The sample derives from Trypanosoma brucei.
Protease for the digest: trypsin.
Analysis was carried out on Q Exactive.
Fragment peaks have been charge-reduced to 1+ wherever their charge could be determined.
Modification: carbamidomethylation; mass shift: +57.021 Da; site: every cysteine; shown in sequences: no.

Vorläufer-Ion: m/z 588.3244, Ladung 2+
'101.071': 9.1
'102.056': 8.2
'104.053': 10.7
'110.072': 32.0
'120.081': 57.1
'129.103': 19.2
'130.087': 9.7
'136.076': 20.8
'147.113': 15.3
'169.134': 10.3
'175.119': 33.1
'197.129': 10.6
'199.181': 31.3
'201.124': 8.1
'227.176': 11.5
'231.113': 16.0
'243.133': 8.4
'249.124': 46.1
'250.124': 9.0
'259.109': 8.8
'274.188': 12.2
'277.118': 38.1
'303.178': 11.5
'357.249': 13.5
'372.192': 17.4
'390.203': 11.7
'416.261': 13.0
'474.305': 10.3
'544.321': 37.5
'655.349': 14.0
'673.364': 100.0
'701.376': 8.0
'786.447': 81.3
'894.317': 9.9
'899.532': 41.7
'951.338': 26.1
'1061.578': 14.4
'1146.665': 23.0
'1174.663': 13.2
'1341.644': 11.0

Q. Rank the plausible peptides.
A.
  EFLLEQLQR (0.99)

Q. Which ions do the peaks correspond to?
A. 101.071 -> Imm-Q, 102.056 -> a1, 120.081 -> Imm-F, 175.119 -> y1, 199.181 -> internal LL-CO, 227.176 -> internal LL, 243.133 -> internal LE, 249.124 -> a2, 259.109 -> b2-H2O, 277.118 -> b2, 303.178 -> y2, 372.192 -> b3-H2O, 390.203 -> b3, 416.261 -> y3, 544.321 -> y4, 655.349 -> y5-H2O, 673.364 -> y5, 786.447 -> y6, 899.532 -> y7

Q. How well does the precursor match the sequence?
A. The m/z calculates to 588.3246, so the error is -0.3 ppm.

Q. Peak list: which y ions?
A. y1, y2, y3, y4, y5, y6 and y7.

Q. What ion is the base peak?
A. The m/z 673.364 peak is y5, meaning the last 5 residues (EQLQR), charge 1+.

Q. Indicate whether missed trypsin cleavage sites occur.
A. Zero missed sites.